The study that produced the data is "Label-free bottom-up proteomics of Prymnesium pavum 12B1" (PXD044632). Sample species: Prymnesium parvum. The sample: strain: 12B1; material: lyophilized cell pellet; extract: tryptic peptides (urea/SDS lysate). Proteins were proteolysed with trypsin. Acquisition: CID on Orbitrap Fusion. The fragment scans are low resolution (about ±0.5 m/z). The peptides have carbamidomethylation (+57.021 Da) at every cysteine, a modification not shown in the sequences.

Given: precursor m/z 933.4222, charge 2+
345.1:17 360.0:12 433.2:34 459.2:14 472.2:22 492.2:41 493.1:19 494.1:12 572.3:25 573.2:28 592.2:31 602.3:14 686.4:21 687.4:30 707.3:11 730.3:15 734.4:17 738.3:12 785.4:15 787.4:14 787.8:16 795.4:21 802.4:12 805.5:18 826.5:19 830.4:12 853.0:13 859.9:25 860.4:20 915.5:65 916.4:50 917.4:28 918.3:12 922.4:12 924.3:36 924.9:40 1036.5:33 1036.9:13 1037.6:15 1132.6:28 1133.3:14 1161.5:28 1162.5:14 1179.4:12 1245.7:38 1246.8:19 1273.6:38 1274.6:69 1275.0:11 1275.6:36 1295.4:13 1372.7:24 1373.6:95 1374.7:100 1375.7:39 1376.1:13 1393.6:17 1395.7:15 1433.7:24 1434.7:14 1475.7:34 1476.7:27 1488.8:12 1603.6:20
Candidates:
1. LYRPAEADSELETGGEE (confident, 99%)
Modified residues: none
Theoretical neutral mass: 1864.8327 Da
Matched intensity: 32%
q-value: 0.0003
Species: Prymnesium parvum
Stretches of unproven order: L1-R3, P4-E6, A7-E10, G14-E16
Ions assigned:
ion	m/z
b3+	433.2
y5+	492.2
b6+	730.3
y7+	734.4
y15++ or b15++	795.4
b16++	859.9
p-H2O++	924.9
b10+	1132.6
b11+	1245.7
b11+ iso1	1246.8
b12+	1374.7
b12+ iso1	1375.7
y14+	1433.7
y14+ iso1	1434.7
b13+	1475.7
b13+ iso1	1476.7